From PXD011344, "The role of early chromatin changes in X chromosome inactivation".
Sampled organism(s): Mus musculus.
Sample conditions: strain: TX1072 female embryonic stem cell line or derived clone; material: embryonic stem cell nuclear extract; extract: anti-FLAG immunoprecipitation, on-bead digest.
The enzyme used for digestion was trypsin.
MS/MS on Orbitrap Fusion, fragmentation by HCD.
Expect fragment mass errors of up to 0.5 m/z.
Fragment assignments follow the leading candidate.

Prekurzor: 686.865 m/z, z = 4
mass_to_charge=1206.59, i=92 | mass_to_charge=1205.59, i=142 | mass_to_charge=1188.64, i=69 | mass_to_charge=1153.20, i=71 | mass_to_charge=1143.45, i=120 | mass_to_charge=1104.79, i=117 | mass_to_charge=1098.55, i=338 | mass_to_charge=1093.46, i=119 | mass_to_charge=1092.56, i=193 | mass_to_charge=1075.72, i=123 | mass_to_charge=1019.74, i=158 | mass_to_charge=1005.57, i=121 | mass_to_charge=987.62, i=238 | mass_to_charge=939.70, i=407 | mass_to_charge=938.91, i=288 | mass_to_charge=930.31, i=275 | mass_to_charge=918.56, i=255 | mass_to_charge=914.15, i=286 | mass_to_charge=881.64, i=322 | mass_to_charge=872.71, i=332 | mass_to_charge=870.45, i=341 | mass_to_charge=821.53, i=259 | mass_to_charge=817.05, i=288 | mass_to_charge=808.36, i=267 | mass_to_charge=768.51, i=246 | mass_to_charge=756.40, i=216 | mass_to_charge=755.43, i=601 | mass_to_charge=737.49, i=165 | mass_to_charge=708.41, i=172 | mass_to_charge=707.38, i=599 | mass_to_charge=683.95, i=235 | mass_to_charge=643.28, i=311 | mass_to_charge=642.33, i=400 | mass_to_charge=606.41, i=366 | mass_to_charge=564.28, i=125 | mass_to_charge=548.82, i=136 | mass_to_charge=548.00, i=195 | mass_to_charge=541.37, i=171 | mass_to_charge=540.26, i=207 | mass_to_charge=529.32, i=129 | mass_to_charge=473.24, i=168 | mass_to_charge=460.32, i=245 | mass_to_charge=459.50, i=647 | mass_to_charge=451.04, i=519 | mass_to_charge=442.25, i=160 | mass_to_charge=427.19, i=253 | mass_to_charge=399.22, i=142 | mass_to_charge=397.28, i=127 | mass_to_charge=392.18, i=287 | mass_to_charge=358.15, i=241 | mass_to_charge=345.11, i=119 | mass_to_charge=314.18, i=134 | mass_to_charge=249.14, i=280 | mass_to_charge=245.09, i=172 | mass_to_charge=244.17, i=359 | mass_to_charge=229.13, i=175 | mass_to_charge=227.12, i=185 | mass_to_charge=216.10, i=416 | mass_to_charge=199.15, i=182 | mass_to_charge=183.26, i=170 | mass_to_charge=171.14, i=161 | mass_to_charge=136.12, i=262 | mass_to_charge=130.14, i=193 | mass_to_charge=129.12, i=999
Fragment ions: {"y1-H2O": 129.12, "b2-NH3": 199.15, "b2": 216.10, "y2-NH3": 227.12, "y2": 244.17, "y3": 358.15, "b4": 442.25, "b5": 529.32, "y5": 606.41, "b6": 642.33, "y6": 707.38, "y6 M+1": 708.41, "b7-H2O": 737.49, "b7": 755.43, "b7 M+1": 756.40, "y21 3+": 768.51, "y15 2+": 817.05, "y7": 821.53, "b16 2+": 870.45, "y16 2+": 881.64, "b17 2+": 914.15, "y8": 918.56, "y17 2+": 938.91, "y9": 1005.57, "b19 2+": 1019.74, "y10": 1092.56, "y10 M+1": 1093.46, "y11-NH3": 1188.64, "y11": 1205.59, "y11 M+1": 1206.59}
ID: SKPESLILDEGELKISSPNTFTNPK (almost certain, 99%)
Modifications: none | Molecular formula: C121H198N30O42 | Calculated mass: 2743.4280 Da | Intensity explained: 52% | Backbone bonds with an ion: 17 of 24 | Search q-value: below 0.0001 | Protein match: Unconventional myosin-IXa (Myo9a, Q8C170) | Protein positions: 1343-1367